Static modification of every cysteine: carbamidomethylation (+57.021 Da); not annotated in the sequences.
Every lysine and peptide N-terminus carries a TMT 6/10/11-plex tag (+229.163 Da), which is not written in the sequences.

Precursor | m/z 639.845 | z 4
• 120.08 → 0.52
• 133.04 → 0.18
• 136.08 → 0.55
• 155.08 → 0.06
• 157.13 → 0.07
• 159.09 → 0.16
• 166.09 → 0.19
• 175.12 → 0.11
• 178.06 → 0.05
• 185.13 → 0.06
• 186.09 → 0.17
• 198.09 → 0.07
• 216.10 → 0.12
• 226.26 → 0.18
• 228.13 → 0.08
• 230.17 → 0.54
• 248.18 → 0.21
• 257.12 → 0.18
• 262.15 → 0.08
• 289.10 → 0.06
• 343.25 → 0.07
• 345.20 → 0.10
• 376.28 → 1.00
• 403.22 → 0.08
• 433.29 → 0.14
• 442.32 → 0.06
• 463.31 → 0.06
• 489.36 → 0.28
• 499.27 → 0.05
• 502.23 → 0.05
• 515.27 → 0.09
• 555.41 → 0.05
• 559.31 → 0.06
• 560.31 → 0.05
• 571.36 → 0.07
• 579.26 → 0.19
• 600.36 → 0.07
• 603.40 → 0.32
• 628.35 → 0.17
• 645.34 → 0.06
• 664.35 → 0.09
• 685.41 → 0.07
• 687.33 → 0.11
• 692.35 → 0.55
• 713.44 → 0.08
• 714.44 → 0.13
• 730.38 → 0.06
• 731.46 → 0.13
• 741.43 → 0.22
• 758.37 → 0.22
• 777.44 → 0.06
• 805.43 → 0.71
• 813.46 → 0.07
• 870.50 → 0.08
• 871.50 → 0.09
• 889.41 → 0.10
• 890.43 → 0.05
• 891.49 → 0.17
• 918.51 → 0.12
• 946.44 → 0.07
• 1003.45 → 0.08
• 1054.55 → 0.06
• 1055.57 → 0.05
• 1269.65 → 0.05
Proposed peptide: M(ox)DSLLIAGQINTYCQNIK
Est. probability: 99%
Modifications: oxidation on M1; Formula: C105[13C]8H188N26[15N]2O34S2; Calculated monoisotopic mass: 2555.3493 Da; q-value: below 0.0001; Source protein: Eukaryotic translation initiation factor 3 subunit H (EIF3H, O15372); Location: 314-331; Species: Homo sapiens; Measured neutral mass: 2555.351 Da; Order not fixed by the main ion series: M1-S3, A7-I10, N11-T12
Interpreted peaks:
• 120.08 → 0.52 (unknown)
• 133.04 → 0.18 (C(cam) immonium)
• 136.08 → 0.55 (Y immonium)
• 155.08 → 0.06 (unknown)
• 157.13 → 0.07 (internal IA-CO)
• 159.09 → 0.16 (unknown)
• 166.09 → 0.19 (unknown)
• 175.12 → 0.11 (unknown)
• 178.06 → 0.05 (unknown)
• 185.13 → 0.06 (internal IA)
• 186.09 → 0.17 (internal GQ)
• 198.09 → 0.07 (internal NT-H2O)
• 216.10 → 0.12 (internal NT)
• 226.26 → 0.18 (unknown)
• 228.13 → 0.08 (internal IN)
• 230.17 → 0.54 (whole tag)
• 248.18 → 0.21 (unknown)
• 257.12 → 0.18 (internal AGQ)
• 262.15 → 0.08 (unknown)
• 289.10 → 0.06 (internal CQ)
• 343.25 → 0.07 (unknown)
• 345.20 → 0.10 (unknown)
• 376.28 → 1.00 (y1)
• 403.22 → 0.08 (unknown)
• 433.29 → 0.14 (unknown)
• 442.32 → 0.06 (unknown)
• 463.31 → 0.06 (unknown)
• 489.36 → 0.28 (y2)
• 499.27 → 0.05 (unknown)
• 502.23 → 0.05 (unknown)
• 515.27 → 0.09 (b3-CH4SO)
• 555.41 → 0.05 (unknown)
• 559.31 → 0.06 (unknown)
• 560.31 → 0.05 (unknown)
• 571.36 → 0.07 (unknown)
• 579.26 → 0.19 (b3)
• 600.36 → 0.07 (unknown)
• 603.40 → 0.32 (y3)
• 628.35 → 0.17 (b4-CH4SO)
• 645.34 → 0.06 (unknown)
• 664.35 → 0.09 (a4)
• 685.41 → 0.07 (unknown)
• 687.33 → 0.11 (unknown)
• 692.35 → 0.55 (b4)
• 713.44 → 0.08 (unknown)
• 714.44 → 0.13 (y4-NH3)
• 730.38 → 0.06 (unknown)
• 731.46 → 0.13 (y4)
• 741.43 → 0.22 (b5-CH4SO)
• 758.37 → 0.22 (unknown)
• 777.44 → 0.06 (a5)
• 805.43 → 0.71 (b5)
• 813.46 → 0.07 (unknown)
• 870.50 → 0.08 (unknown)
• 871.50 → 0.09 (unknown)
• 889.41 → 0.10 (unknown)
• 890.43 → 0.05 (unknown)
• 891.49 → 0.17 (y5)
• 918.51 → 0.12 (b6)
• 946.44 → 0.07 (unknown)
• 1003.45 → 0.08 (unknown)
• 1054.55 → 0.06 (y6)
• 1055.57 → 0.05 (unknown)
• 1269.65 → 0.05 (y8)

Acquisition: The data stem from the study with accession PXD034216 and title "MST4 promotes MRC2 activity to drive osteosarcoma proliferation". The sample was sourced from Homo sapiens. Conditions of this sample: strain: SaOS-2; material: osteosarcoma cells; tmt mix: MST4 overexpression and empty vector control, three replicates each. Digestion: trypsin. Instrument used: Orbitrap Fusion. Fragmentation used: HCD.